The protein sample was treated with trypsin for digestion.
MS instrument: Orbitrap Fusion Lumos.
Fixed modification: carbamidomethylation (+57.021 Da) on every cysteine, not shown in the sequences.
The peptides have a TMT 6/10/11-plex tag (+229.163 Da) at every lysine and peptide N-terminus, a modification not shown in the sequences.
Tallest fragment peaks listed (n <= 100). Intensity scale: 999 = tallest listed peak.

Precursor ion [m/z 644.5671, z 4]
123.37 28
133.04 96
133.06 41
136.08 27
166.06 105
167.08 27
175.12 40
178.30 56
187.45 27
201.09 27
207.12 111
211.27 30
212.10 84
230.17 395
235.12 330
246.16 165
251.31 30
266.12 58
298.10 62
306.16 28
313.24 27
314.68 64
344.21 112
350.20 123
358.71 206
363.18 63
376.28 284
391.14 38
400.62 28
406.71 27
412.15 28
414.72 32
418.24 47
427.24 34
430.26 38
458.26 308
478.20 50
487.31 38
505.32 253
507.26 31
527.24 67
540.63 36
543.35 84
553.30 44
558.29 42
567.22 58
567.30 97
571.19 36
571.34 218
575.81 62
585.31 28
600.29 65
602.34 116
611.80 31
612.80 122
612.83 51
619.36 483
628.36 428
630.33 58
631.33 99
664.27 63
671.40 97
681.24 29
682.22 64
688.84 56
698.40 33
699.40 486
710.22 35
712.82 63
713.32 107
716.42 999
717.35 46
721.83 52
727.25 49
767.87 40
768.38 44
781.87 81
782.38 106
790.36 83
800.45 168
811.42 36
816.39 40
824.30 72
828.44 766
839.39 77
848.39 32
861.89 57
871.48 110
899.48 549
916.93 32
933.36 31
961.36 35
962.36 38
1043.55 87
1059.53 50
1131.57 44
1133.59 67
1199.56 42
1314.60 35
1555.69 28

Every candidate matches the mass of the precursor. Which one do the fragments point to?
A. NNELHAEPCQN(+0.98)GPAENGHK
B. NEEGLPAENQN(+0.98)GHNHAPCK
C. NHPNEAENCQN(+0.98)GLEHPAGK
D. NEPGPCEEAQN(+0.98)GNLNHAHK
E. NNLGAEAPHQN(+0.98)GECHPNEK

E fits best. The matched b and y ions number 3 for A, 2 for B, 2 for C, 3 for D and 27 for E.

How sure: 99%
Matched peaks: {"imm. C(cam)": 133.04, "AE internal": 201.09, "PH-CO internal": 207.12, "PN internal": 212.10, "cleaved tag": 230.17, "PH internal": 235.12, "HQ internal": 266.12, "CH internal": 298.10, "APH internal": 306.16, "b1": 344.21, "y4-NH3++": 350.20, "y4++": 358.71, "PHQ internal": 363.18, "y1": 376.28, "y5-H2O++": 418.24, "y5++": 427.24, "a2": 430.26, "b2": 458.26, "PHQN(+0.98) internal": 478.20, "y2-H2O": 487.31, "y2": 505.32, "y6++": 507.26, "y11+++": 527.24, "a3": 543.35, "b9-H2O++": 558.29, "b9++": 567.30, "b3": 571.34, "y8++": 600.29, "y3-NH3": 602.34, "y3": 619.36, "b4": 628.36, "b10++": 631.33, "PHQN(+0.98)GE internal": 664.27, "a5": 671.40, "b11++": 688.84, "y4-H2O": 698.40, "b5": 699.40, "y10-H2O++": 712.82, "y10-NH3++": 713.32, "y4": 716.42, "b12++": 717.35, "y10++": 721.83, "b13++": 781.87, "b13++ M+1": 782.38, "y11++": 790.36, "a6": 800.45, "b6-NH3": 811.42, "b6": 828.44, "b14++": 861.89, "a7": 871.48, "b7": 899.48, "b9": 1133.59, "y8": 1199.56, "y9": 1314.60}